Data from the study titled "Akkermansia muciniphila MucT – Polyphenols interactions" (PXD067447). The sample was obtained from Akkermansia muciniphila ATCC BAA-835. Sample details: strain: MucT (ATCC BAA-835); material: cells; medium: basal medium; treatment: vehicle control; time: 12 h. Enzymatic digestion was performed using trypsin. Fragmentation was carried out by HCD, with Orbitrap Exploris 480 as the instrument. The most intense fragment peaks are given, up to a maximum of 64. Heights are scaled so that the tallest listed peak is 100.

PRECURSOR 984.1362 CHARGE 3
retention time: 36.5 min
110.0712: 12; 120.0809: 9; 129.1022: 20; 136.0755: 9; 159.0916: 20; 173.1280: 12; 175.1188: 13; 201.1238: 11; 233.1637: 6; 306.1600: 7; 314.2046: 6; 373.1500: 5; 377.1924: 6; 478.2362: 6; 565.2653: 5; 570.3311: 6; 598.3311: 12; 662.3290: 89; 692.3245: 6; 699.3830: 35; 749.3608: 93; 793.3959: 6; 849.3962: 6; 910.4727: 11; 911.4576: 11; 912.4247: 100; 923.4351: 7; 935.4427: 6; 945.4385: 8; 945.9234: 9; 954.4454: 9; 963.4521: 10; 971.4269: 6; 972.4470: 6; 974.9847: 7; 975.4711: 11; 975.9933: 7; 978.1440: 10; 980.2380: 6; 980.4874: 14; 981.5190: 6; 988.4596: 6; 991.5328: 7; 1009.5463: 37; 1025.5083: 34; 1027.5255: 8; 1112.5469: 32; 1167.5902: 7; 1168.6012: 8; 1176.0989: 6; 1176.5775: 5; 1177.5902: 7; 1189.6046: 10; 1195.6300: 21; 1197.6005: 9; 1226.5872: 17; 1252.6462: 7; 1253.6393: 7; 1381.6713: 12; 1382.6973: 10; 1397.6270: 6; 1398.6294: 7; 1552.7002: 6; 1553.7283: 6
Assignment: SLLFHTPNVWGEGN[Deamidated]GNNSLYSPSTAMR
Confidence: 0.70
Other possibilities: SLLFHTPNVWGEGNGN[Deamidated]NSLYSPSTAMR 0.20
These differ only in where the modification sits.
Source protein: Sulfatase (Amuc_1755, B2UML7)
Protein's organism: Akkermansia muciniphila
Measured neutral mass: 2949.387 Da
Ion assignments, assuming the first:
ion	m/z
y8	912.42
y7	749.36
y6	662.33
b9	1009.55
b6	699.38
y9	1025.51
y10	1112.55
b10	1195.63
W immonium	159.09
y11	1226.59
y1	175.12
H immonium	110.07
a2	173.13
b5	598.33
b12	1381.67
b2	201.12
b8	910.47
prec-H2O 3+	978.14
b18 2+	963.45
Y immonium	136.08
b18-H2O 2+	954.45
F immonium	120.08
b11 isotope	1253.64
y2	306.16
b11	1252.65
b9-H2O	991.53
y13 isotope	1398.63
y3	377.19
b3	314.20
y15-NH3	1552.70
y18 2+	971.43
y4	478.24
b14	1553.73
y13	1397.63
internal WGE	373.15
y5	565.27